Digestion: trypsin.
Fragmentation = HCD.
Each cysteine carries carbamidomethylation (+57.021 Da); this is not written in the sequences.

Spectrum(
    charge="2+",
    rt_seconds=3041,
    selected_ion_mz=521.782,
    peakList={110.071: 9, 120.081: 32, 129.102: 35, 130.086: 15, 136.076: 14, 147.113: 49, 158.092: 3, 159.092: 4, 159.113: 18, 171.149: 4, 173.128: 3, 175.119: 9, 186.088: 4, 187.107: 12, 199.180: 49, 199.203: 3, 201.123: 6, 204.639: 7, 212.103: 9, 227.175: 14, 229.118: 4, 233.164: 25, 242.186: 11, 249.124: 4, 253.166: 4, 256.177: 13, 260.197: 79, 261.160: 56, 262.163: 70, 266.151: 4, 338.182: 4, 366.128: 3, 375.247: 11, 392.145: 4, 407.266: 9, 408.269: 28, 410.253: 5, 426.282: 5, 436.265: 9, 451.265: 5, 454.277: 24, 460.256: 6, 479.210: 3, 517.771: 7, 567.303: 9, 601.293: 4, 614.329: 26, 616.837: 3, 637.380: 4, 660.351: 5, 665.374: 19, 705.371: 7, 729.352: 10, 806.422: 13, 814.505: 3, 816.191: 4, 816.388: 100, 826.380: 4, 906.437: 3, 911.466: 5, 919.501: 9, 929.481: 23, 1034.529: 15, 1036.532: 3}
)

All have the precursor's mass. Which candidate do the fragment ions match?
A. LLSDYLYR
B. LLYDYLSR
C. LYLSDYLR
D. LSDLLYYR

A. Matches among the b and y ions: 8 for A, 4 for B, 3 for C and 6 for D.

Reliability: firm, 99%
Explained peaks: 136.076: imm. Y; 158.092: y1-NH3; 175.119: y1; 199.180: a2; 227.175: b2; 338.182: y2; 366.128: int(SDY); 451.265: y3; 479.210: int(LSDY); 614.329: y4; 729.352: y5; 816.388: y6; 911.466: y7-H2O; 929.481: y7